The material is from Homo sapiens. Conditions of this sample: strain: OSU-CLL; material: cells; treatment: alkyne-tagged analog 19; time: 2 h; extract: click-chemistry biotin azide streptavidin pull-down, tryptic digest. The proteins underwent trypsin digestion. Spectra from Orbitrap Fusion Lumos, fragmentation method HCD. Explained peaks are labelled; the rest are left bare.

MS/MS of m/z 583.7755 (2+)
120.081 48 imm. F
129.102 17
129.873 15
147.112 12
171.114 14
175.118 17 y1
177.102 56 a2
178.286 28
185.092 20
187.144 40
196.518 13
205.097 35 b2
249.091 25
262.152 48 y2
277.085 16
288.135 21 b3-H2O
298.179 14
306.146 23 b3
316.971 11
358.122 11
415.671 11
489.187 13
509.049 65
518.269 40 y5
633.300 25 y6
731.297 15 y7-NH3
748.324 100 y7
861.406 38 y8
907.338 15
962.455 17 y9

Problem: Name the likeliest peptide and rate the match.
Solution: GFTLN[+0.9840]DAANSR
Est. probability: 0.98

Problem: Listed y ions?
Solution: y1, y2, y5, y6, y7, y8 and y9.

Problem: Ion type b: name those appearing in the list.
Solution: b2 and b3.

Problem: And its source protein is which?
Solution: Leucine-rich PPR motif-containing protein, mitochondrial (LRPPRC, P42704), residues 1099 to 1109.

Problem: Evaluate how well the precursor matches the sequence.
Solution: The error is +0.1 ppm, given a calculated m/z of 583.7755.